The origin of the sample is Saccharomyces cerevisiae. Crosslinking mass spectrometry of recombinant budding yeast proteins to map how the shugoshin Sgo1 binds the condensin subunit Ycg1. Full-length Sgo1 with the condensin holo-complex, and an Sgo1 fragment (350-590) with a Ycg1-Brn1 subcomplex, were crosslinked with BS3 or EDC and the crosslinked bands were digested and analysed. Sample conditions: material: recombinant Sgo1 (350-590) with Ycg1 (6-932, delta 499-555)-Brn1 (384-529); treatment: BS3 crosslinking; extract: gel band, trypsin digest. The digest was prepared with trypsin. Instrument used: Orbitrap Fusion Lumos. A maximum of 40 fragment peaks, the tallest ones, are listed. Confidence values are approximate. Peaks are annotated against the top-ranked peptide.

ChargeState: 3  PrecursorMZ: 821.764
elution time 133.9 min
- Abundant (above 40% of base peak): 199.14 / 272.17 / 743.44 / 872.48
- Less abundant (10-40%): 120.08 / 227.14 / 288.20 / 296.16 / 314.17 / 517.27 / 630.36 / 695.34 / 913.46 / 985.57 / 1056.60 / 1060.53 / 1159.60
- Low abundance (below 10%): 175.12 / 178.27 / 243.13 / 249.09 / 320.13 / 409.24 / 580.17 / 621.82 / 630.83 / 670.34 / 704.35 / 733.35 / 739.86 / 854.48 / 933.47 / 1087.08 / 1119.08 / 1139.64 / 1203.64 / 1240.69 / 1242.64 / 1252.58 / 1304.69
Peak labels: 175.12 y(1), 288.20 y(2), 517.27 y(4), 630.36 y(5), 743.44 y(6), 872.48 y(7), 985.57 y(8), 1056.60 y(9), 1203.64 y(10), 1304.69 y(11), 1119.08 y(19)++, 227.14 b(2), 314.17 b(3), 670.34 b(6), 913.46 b(8), 1060.53 b(9), 1159.60 b(10), 630.83 b(11)++, 704.35 b(12)++, 739.86 b(13)++, 854.48 y(7)-H2O, 1139.64 y(10)-CH4SO, 1240.69 y(11)-CH4SO, 1087.08 y(19)-CH4SO++, 296.16 b(3)-H2O, 409.24 b(4)-H2O, 1242.64 b(11)-H2O, 621.82 b(11)-H2O++, 695.34 b(12)-H2O++, 199.14 a(2), 243.13 internal IE, 249.09 internal TM[Oxidation], 320.13 internal TM[Oxidation]A, 120.08 imm F
Match: [Delta:H(2)C(2)]-SLSINEKDFVTM[Oxidation]AIEIINDIR [70%] / anything else [30%]
Observed mass: 2462.270 Da